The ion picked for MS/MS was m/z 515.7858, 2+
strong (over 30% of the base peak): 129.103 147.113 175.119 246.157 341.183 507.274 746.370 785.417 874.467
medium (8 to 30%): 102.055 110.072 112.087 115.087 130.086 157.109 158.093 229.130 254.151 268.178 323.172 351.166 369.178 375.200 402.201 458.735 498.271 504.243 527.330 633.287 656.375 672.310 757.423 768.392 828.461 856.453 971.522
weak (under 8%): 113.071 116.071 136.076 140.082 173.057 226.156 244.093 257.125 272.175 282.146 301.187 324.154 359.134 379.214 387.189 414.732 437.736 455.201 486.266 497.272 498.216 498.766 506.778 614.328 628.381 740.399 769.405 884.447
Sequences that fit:
1. RKLEEEAR | very high
Elemental formula: C42H75N15O15 | Error: +0.3 ppm | Share of listed intensity explained: 57% | Bonds covered: 7 of 7 | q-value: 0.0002 | Observed mass: 1029.557 Da
Marked peaks:
- precursor-NH3²⁺, 507.274
- y2, 246.157
- y1, 175.119
- y7, 874.467
- b6, 785.417
- y6, 746.370
- a6, 757.423
- y1-H2O, 157.109
- imm(R-NH3), 112.087
- y1-NH3, 158.093
- a7, 828.461
- b7, 856.453
- b5, 656.375
- y2-NH3, 229.130
- y4, 504.243
- b6-NH3, 768.392
- y5, 633.287
- y3, 375.200
- b2-NH3, 268.178
- imm(E), 102.055
- b4, 527.330
- y7²⁺, 437.736
- precursor-H2O²⁺, 506.778
- a5, 628.381

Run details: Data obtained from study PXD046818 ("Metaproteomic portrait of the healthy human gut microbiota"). Enzyme used for proteolysis: trypsin. For these measurements the instrument was orbitrap and fragmentation was done by HCD.